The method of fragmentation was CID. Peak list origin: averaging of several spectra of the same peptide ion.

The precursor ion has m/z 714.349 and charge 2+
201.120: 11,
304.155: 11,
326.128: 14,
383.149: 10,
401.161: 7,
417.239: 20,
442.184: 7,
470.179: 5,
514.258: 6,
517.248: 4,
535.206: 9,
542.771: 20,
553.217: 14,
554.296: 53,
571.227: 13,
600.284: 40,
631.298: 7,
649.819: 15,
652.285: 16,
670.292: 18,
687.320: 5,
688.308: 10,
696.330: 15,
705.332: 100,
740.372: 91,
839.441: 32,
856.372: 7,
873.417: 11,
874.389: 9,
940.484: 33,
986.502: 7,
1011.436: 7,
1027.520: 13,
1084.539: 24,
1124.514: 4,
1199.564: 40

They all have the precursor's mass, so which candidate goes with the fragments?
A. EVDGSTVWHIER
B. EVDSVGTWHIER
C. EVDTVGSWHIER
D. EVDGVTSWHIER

A, peptide EVDGSTVWHIER.

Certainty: very strong
Ion assignments:
y2 304.155
y3 417.239
y4 554.296
y5 740.372
y6 839.441
y7 940.484
y8 1027.520
y8++ 514.258
y9 1084.539
y9++ 542.771
y10 1199.564
y10++ 600.284
y11++ 649.819
b4 401.161
b7 688.308
b8 874.389
b9 1011.436
b10 1124.514
b3-H2O 326.128
b4-H2O 383.149
b5-H2O 470.179
b6-H2O 571.227
b7-H2O 670.292
b8-H2O 856.372
a2 201.120
precursor-H2O++ 705.332